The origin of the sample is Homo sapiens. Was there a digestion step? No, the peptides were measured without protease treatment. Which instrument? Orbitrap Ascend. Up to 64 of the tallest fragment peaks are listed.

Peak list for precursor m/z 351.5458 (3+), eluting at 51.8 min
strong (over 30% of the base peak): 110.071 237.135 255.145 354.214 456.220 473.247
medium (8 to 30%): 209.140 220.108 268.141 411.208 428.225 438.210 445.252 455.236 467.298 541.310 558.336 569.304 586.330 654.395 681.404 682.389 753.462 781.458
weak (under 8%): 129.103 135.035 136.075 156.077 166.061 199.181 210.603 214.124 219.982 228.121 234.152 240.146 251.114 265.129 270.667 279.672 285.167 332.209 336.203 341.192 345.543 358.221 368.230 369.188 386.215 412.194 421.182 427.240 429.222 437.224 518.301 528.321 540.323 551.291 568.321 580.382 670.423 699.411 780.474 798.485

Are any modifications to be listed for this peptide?
Modifications to report: none.

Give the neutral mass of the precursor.
Result 1051.616 Da; calc: (m/z − 1.00728) × 3.

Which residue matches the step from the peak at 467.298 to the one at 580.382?
That is a gap of 113.084, so it matches leucine or isoleucine (L/I) (residue mass 113.084).

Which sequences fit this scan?
QRTSLIVHV (99%)

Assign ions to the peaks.
255.145,y2 +HV
354.214,y3 +V
467.298,y4 +I
234.152,y4 2+
580.382,y5 +L
285.167,b2 +QR
386.215,b3 +T
473.247,b4 +S
586.330,b5 +L
699.411,b6 +I
798.485,b7 +V
237.135,y2-H2O
336.203,y3-H2O
268.141,b2-NH3
369.188,b3-NH3
455.236,b4-H2O
456.220,b4-NH3
228.121,b4-H2O 2+
568.321,b5-H2O
569.304,b5-NH3
681.404,b6-H2O
682.389,b6-NH3
780.474,b7-H2O
781.458,b7-NH3
358.221,a3
445.252,a4
558.336,a5
345.543,parent-H2O 3+
110.071,imm H

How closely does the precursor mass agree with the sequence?
theoretical_mz=351.5452; error=+1.7 ppm.

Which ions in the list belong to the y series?
y2, y3, y4 and y5.